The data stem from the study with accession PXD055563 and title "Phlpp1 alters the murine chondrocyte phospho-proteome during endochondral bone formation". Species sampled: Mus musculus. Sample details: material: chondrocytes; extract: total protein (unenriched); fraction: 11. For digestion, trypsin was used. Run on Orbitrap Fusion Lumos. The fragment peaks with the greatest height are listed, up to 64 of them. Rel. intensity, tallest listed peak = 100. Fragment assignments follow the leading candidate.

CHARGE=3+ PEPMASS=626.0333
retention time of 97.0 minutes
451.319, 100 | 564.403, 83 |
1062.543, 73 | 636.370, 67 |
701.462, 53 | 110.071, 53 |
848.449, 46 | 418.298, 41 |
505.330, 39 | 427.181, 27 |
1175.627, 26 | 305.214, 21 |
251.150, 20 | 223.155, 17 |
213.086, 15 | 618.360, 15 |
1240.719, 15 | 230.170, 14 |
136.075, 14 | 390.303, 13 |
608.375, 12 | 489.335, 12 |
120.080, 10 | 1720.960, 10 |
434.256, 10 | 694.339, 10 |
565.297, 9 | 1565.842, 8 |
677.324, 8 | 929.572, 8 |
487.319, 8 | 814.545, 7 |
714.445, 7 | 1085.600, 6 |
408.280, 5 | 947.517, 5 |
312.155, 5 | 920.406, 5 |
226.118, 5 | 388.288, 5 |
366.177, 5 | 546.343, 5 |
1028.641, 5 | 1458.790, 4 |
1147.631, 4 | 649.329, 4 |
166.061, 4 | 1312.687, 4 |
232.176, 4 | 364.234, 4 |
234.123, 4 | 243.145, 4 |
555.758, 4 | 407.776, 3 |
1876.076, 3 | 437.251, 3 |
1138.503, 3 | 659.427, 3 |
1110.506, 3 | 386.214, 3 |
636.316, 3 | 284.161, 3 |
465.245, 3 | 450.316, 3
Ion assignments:
110.07 imm. H
213.09 internal PD
223.16 internal LH-CO
251.15 internal LH
305.21 intact tag
312.16 internal PDV
364.23 internal LHI
366.18 internal DLH
390.30 a(1)
407.78 y(4)++
418.30 b(1)
427.18 internal PDVD
451.32 y(1)
465.25 internal VDLH
487.32 b(2)-H2O
505.33 b(2)
564.40 y(2)
608.38 a(3)
618.36 b(3)-H2O
636.37 b(3)
677.32 internal PDVDLH
701.46 y(3)
814.55 y(4)
848.45 b(5)
929.57 y(5)
947.52 b(6)
1028.64 y(6)
1062.54 b(7)
1147.63 a(8)
1175.63 b(8)
1240.72 y(8)
1312.69 b(9)
1458.79 y(10)
1876.08 precursor
Ranked matches:
* [TMTpro]-ISMPDVDLHIK[TMTpro], uncertain, 50%
* [TMTpro]-ISMPDVDLHLK[TMTpro], uncertain, 50%
The I/L forms fit the peaks equally well.